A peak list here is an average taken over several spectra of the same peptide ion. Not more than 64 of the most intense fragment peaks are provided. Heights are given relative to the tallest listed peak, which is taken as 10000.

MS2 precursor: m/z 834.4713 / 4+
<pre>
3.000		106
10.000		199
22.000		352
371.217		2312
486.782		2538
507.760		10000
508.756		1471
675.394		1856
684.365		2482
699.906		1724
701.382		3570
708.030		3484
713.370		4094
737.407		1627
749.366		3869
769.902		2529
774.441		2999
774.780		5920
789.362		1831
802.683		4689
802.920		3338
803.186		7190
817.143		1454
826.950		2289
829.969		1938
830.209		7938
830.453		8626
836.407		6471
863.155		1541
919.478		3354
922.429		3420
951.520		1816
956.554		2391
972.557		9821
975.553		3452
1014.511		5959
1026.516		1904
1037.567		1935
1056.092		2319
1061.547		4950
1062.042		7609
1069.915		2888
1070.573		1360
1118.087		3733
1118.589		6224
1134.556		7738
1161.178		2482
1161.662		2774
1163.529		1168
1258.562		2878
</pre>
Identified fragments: 675.394: y7 | 972.557: y10 | 486.782: y10++ | 699.906: y14++ | 1056.092: y21++ | 774.441: y23+++ | 817.143: y24+++ | 951.520: y27+++ | 749.366: b6 | 1014.511: b8 | 507.760: b8++ | 713.370: b12++ | 769.902: b13++ | 919.478: b16++ | 1061.547: b19++ | 708.030: b19+++ | 1118.087: b20++ | 830.209: prec-NH3++++ | 774.780: y23+++ isotope | 830.453: prec-NH3++++ isotope | 1062.042: b19++ isotope | 1118.589: b20++ isotope
Putative peptide: KPWAHEHKPLSNLLDAVNAIKPTVLIGTSGK (very likely, 90%)
Modifications: none | Elemental formula: C152H248N42O42 | Theoretical neutral mass: 3333.8561 Da | Intensity explained: 58% | Residues the ladder does not order: K1-A4, H5-E6, P9-L10, S11-N12, L14-A16, N18-A19, P22-V24, L25-K31

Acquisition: Sampled organism(s): Zea mays. The experiment used CID for fragmentation.